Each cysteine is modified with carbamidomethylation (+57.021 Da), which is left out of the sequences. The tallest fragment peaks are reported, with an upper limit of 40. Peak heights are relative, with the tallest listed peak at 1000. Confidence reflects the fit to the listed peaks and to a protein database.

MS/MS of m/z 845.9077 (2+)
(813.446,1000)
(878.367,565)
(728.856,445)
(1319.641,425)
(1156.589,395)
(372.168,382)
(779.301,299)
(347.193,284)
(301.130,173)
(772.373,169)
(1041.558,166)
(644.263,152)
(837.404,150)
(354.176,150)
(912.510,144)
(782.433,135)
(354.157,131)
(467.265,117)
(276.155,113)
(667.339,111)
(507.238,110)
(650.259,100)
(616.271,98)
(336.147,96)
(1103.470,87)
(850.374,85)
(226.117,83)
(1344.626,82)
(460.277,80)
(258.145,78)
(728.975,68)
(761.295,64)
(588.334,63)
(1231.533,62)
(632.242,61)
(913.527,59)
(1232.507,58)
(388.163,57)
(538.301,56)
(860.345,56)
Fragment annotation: 276.16 = y2+ | 347.19 = y3+ | 460.28 = y4+ | 588.33 = y5+ | 813.45 = y7+ | 912.51 = y8+ | 1041.56 = y9+ | 1156.59 = y10+ | 1319.64 = y11+ | 728.86 = y12++ | 772.37 = y13++ | 372.17 = b3+ | 650.26 = b5+ | 779.30 = b6+ | 878.37 = b7+ | 1103.47 = b9+ | 1231.53 = b10+ | 616.27 = b10++ | 1344.63 = b11+ | 258.15 = y2-H2O+ | 354.16 = b3-H2O+ | 632.24 = b5-H2O+ | 761.30 = b6-H2O+ | 860.35 = b7-H2O+ | 850.37 = a7+ | 837.40 = precursor-NH3++ | 226.12 = internal PQ | 301.13 = internal HY | 354.18 = internal PQQ | 388.16 = internal SHY | 538.30 = internal PQQIA | 667.34 = internal PQQIAE
ID: FSHYDEVPQQIAEK, confident
PTMs: none; Chemical formula: C76H111N19O25; Calculated mass: 1689.7999 Da; Mass error: +0.6 ppm; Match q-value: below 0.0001; Source protein: Elongation factor G (fusA, O66428); Location: 675-688; Species: Aquifex aeolicus; Observed mass: 1689.801 Da; Stretches of unproven order: P8-Q9, E13-K14

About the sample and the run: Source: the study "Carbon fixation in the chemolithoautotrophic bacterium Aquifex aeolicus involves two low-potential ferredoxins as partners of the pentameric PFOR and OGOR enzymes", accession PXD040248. The sample was taken from Aquifex aeolicus. Conditions of this sample: strain: VF5; material: cells; medium: SME mineral medium with thiosulfate under H2/CO2; time: late exponential phase; extract: total protein extract (5% SDS), S-Trap digestion. Proteins were cut into peptides with trypsin. How were the spectra acquired? On Q Exactive, using HCD.